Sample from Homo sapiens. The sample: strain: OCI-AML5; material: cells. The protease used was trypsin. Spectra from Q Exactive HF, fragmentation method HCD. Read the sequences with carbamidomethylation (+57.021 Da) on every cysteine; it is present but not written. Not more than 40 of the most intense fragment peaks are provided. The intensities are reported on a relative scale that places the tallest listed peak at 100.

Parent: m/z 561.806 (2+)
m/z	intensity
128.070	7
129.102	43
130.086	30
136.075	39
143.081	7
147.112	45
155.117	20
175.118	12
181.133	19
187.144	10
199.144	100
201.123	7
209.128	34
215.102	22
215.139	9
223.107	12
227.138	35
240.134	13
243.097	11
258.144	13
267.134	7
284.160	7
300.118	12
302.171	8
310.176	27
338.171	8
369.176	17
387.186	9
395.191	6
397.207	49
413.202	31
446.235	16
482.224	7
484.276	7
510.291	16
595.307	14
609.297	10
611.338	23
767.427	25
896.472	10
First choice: (+26.02)-LSEGVTISYK (0.90)
Modifications: an acetaldehyde adduct on the N-terminus; Monoisotopic mass: 1121.5968 Da; Matched intensity: 77%; Cleavages seen: 8 of 9; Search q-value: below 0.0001; Observed mass: 1121.597 Da
Peak identities:
y1 +K 147.112
y2 +Y 310.176
y3 +S 397.207
y4 +I 510.291
y5 +T 611.338
y7 +GV 767.427
y8 +E 896.472
b2 +(+26.02)-LS 227.138
b4 +EG 413.202
y1-H2O 129.102
y1-NH3 130.086
b2-H2O 209.128
b3-H2O 338.171
b4-H2O 395.191
b6-H2O 595.307
a2 199.144
internal-TI-CO 187.144
internal-VT 201.123
internal-TI 215.139
internal-GVT-H2O 240.134
internal-GVT 258.144
internal-TIS-H2O 284.160
internal-TIS 302.171
internal-EGVT 387.186
Y immonium 136.075